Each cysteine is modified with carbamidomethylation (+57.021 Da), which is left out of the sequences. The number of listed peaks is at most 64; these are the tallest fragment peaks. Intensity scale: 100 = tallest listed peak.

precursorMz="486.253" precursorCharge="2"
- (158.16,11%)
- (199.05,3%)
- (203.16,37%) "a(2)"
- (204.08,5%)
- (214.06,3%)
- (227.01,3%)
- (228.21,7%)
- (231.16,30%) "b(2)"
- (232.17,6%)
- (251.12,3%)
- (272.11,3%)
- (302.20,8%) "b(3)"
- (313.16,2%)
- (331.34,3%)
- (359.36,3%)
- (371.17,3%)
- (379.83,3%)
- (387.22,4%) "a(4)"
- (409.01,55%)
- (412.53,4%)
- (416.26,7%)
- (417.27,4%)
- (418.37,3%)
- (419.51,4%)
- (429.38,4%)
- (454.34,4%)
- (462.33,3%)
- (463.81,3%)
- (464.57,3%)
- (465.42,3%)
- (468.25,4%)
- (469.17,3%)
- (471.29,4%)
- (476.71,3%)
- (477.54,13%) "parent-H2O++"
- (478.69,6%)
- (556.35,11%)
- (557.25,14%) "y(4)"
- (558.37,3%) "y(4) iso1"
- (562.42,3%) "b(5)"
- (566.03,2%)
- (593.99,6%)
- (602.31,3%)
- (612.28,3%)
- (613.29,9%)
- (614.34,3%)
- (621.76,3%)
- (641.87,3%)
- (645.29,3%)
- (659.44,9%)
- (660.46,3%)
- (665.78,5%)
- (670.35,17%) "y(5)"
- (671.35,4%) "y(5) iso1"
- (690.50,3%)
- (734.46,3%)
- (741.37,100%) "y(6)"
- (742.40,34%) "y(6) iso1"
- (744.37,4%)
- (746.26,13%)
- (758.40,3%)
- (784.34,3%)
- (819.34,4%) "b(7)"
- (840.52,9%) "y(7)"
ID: MVALM(ox)QEK(+6) [confident]
Mods: oxidation on M5 and a heavy SILAC label on K8 | Calculated monoisotopic mass: 970.4923 Da | Matched intensity: 51% | Bonds covered: 6 of 7 | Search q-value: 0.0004 | Order taken from the database: Q6-E7

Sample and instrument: In terms of species, the sample is from Mus musculus. Recorded for this sample: treatment: pulsed SILAC heavy lysine diet. Proteins were subjected to digestion with trypsin. The fragmentation method was CID. The fragment scans are low resolution (about ±0.5 m/z).